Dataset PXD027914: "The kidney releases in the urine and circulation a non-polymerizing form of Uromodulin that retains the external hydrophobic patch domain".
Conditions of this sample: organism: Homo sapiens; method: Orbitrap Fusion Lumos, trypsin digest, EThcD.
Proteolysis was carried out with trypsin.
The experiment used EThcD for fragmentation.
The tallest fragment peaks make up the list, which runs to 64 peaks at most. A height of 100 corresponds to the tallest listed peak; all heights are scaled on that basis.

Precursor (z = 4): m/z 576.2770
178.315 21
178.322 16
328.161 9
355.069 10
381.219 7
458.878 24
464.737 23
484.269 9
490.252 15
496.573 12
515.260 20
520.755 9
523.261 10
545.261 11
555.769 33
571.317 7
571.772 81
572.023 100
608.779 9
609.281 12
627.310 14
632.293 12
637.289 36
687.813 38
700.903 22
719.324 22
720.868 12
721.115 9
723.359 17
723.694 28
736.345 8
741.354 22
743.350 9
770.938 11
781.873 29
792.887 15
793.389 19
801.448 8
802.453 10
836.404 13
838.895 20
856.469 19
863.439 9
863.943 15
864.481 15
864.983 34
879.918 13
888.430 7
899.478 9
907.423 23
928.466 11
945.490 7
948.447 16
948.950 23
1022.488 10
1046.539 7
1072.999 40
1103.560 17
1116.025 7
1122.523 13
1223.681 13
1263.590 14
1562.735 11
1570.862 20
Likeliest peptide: GWFHSSLLTGC(cam)AIDNHAPYR [99%]
Modifications: carbamidomethylation on C11 | Chemical formula: C103H148N30O29S | Theoretical neutral mass: 2301.0749 Da | Bonds covered: 13 of 19 | Residues whose order the peaks leave open: G1-F3, A12-D14, A17-Y19
Assigned peaks: precursor-17(4+) (572.02), precursor-18(4+) (571.77), c19(2+) (1073.00), y12(2+) (687.81), y11(2+) (637.29), c14(2+) (781.87), y12(3+) (458.88), z17(2+) isotope (948.95), c16(2+) (907.42), b8(2+) (464.74), c6 (719.32), z6 (741.35), b9(2+) (515.26), c15(2+) (838.90), z14(2+) isotope (793.39), c10 (1103.56), z17(2+) (948.45), z4 (490.25), z14(2+) (792.89), c11 (1263.59), z5 (627.31), z15(2+) (836.40), z16(2+) (879.92), c5 (632.29), y13(3+) (496.57), y10(2+) isotope (609.28), b8 (928.47), c14 (1562.74), c4 (545.26), y10(2+) (608.78), z9(2+) (520.76), z13(2+) (736.35), c9 (1046.54), c8 (945.49)